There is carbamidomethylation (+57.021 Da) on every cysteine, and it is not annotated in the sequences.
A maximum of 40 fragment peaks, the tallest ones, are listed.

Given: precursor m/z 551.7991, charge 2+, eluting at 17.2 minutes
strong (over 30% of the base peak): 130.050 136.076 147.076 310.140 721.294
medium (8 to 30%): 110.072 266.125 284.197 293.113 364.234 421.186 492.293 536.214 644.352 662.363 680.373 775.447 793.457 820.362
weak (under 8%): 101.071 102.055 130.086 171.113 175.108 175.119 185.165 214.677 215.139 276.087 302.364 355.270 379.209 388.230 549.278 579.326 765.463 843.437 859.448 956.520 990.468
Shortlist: {"ILHQSTIYQ": 0.99}
PTMs: none
Precursor error: +1.6 ppm
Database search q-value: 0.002
Order taken from the database: I1-H3
Assigned peaks: 147.076 is y(1)+ +Q, 310.140 is y(2)+ +Y, 364.234 is b(3)+ +ILH, 492.293 is b(4)+ +Q, 579.326 is b(5)+ +S, 680.373 is b(6)+ +T, 793.457 is b(7)+ +I, 956.520 is b(8)+ +Y, 130.050 is y(1)-NH3+, 293.113 is y(2)-NH3+, 662.363 is b(6)-H2O+, 775.447 is b(7)-H2O+, 388.230 is b(7)-H2O++, 765.463 is a(7)+, 215.139 is int TI, 266.125 is int HQ, 379.209 is int LHQ, 101.071 is immonium Q, 110.072 is immonium H, 136.076 is immonium Y

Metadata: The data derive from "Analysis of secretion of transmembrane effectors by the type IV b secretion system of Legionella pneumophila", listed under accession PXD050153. The sample is from Legionella pneumophila. enzyme=trypsin. Measured on Q Exactive (HCD).